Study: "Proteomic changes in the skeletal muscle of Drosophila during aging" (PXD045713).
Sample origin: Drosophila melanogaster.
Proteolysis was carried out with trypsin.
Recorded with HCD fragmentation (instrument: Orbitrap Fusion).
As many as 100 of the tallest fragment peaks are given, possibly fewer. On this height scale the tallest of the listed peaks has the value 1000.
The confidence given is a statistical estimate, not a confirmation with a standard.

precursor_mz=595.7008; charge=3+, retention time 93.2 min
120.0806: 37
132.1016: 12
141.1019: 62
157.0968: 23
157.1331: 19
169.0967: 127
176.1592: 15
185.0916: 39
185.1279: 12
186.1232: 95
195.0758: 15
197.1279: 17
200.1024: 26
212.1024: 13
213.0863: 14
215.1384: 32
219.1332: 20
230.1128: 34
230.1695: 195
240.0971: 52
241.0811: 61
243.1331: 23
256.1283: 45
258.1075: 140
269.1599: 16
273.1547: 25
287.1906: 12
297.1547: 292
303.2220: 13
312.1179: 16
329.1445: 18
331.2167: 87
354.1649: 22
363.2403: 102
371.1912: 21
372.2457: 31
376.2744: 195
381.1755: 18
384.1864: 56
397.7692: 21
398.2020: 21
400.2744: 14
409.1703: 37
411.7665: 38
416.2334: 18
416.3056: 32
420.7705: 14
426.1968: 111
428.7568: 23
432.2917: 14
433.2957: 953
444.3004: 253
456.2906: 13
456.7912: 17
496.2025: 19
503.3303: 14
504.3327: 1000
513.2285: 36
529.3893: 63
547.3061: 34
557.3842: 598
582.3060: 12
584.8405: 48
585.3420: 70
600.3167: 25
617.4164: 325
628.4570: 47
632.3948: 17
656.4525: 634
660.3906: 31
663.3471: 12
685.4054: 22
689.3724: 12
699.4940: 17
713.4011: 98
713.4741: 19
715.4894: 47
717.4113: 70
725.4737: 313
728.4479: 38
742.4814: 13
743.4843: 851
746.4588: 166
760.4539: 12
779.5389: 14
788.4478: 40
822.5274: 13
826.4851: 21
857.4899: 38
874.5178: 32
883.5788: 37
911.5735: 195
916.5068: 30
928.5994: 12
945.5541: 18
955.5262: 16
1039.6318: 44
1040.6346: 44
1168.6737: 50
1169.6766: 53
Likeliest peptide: [TMT6plex]-TLLVSPAQELAGK[TMT6plex], 99%
Mods: a TMT 6/10/11-plex tag on the N-terminus and a TMT 6/10/11-plex tag on K13
Theoretical neutral mass: 1784.0813 Da
Error: -0.4 ppm
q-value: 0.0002
From protein: Adipocyte plasma membrane-associated protein Hemomucin (Hmu, Q9VB46)
Position in protein: 151-163
Protein's organism: Drosophila melanogaster
Precursor neutral mass: 1784.081 Da
Stretches of unproven order: none
Assigned peaks: 376.27 [y1], 433.30 [y2], 504.33 [y3], 617.42 [y4], 746.46 [y5], 874.52 [y6], 945.55 [y7], 331.22 [b1], 444.30 [b2], 557.38 [b3], 656.45 [b4], 743.48 [b5], 911.57 [b7], 1039.63 [b8], 1168.67 [b9], 728.45 [y5-18], 857.49 [y6-17], 428.76 [y6-18^2], 725.47 [b5-18], 822.53 [b6-18], 303.22 [a1], 416.31 [a2], 529.39 [a3], 628.46 [a4], 715.49 [a5], 883.58 [a7], 141.10 [PA-28 internal], 157.10 [SP-28 internal], 157.13 [LA-28 internal], 169.10 [PA internal], 185.09 [SP internal], 185.13 [LA internal], 200.10 [AQ internal], 215.14 [EL-28 internal], 230.11 [QE-28 internal], 240.10 [QE-18 internal], 243.13 [EL internal], 256.13 [SPA internal], 258.11 [QE internal], 297.15 [PAQ internal], 329.14 [AQE internal], 371.19 [QEL internal], 384.19 [SPAQ internal], 426.20 [PAQE internal], 230.17 [cleaved tag], 1040.63 [b8 M+1], 1169.68 [b9 M+1]